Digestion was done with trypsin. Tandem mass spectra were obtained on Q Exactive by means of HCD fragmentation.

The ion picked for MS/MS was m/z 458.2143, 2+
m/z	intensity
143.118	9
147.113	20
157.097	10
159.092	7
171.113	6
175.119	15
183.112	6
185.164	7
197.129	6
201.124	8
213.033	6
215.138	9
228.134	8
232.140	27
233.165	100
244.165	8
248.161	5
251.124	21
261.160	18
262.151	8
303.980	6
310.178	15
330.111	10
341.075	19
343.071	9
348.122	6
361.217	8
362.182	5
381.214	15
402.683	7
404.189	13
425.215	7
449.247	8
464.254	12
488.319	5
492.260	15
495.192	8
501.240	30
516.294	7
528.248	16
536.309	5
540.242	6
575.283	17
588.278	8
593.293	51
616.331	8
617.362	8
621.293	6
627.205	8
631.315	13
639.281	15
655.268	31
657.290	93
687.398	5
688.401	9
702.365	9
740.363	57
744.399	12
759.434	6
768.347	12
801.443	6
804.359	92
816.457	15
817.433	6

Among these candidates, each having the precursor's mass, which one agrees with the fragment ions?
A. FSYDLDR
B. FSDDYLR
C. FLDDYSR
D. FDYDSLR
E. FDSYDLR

C
For the b and y ions, the match counts are 2 for A, 2 for B, 7 for C, 2 for D and 2 for E.

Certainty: firm
Peak annotations:
| m/z | ion |
|---|---|
| 175.119 | y1 |
| 233.165 | a2 |
| 261.160 | b2 |
| 262.151 | y2 |
| 425.215 | y3 |
| 540.242 | y4 |
| 655.268 | y5 |
| 768.347 | y6 |
Probable co-eluting peptide: VGAAEIISR (2+, m/z 458.27): b2 157.097, b3 228.134, y4 488.319, y5 617.362, y6 688.401, y7 759.434, y8 816.457